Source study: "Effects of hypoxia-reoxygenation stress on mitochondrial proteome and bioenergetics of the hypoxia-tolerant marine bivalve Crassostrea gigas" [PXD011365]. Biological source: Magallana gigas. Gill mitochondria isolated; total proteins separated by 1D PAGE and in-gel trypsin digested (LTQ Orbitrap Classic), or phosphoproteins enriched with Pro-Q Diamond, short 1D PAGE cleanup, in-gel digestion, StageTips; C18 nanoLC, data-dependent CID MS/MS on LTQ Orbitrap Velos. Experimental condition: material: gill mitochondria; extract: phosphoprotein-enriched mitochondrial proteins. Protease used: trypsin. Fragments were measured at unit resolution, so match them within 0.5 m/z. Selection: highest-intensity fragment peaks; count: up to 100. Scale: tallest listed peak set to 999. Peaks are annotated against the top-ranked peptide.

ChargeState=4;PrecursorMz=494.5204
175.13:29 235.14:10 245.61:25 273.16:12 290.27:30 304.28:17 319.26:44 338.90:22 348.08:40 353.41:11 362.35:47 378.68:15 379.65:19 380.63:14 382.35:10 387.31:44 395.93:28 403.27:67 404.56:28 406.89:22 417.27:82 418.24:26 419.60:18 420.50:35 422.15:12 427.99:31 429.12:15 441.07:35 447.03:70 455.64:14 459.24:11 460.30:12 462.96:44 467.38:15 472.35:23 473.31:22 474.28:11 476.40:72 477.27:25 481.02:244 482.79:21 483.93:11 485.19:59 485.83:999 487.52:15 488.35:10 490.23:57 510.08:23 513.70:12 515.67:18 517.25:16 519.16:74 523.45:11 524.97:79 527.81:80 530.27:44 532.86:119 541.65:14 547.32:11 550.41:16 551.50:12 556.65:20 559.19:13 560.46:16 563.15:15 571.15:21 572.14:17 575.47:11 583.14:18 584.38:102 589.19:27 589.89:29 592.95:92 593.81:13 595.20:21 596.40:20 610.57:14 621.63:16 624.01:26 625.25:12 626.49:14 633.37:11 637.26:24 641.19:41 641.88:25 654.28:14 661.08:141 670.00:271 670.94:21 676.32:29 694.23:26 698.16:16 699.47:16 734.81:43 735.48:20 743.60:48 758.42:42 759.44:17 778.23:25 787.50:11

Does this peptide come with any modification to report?
None to report.

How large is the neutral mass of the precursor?
Take the m/z, subtract 1.00728, multiply what remains by 4, and you get 1974.052 Da.

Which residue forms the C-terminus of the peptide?
R (arginine).

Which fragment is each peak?
175.13 y1, 290.27 y2, 403.27 y3, 637.26 y5, 571.15 b5, 527.81 b9^2, 584.38 b10^2, 670.00 b12^2, 661.08 b12-H2O^2

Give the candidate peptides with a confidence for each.
1. LREGDKILEINGFSLDR (confidence 99%)

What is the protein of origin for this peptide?
Synaptojanin-2-binding protein (A0A8W8HTQ7), residues 58 to 74 (not unique: other genes encoding it, 3).